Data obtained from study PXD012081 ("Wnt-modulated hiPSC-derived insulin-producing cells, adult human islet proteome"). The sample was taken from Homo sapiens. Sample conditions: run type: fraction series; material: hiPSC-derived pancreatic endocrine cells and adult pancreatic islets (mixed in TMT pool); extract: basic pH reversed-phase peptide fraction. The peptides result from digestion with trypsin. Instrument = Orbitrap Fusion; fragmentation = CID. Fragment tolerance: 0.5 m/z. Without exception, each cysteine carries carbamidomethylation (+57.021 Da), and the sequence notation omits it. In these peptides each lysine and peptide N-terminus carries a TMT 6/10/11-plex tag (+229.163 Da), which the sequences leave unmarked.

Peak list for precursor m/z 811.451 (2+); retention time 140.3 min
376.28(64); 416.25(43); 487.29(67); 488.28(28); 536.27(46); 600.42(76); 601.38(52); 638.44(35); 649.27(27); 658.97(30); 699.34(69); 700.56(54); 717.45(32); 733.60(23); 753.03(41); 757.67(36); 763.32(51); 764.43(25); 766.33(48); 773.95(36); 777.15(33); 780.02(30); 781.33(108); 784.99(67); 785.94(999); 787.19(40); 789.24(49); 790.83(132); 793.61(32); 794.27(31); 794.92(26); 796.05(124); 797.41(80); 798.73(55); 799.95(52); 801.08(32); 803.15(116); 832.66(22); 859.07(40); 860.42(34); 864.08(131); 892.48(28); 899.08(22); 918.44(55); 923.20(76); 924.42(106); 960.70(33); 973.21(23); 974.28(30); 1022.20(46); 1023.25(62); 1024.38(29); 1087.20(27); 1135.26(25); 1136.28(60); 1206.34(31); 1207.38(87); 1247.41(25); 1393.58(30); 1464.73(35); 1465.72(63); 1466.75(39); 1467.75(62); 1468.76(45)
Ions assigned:
* 376.28 = y1 +K
* 536.27 = y2 +C
* 649.27 = y3 +L
* 763.32 = y4 +N
* 416.25 = b1 +W
* 487.29 = b2 +A
* 600.42 = b3 +L
* 699.34 = b4 +V
* 488.28 = b2 iso1
* 764.43 = y4 iso1
Peptide call: WALVCNLCK (90%)
Modifications: only the fixed ones | Molecular formula: C67[13C]8H122N16[15N]2O17S2 | Calculated monoisotopic mass: 1620.8886 Da | Bond coverage: 8 of 8 | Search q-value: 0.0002 | Order not shown by the fragments: none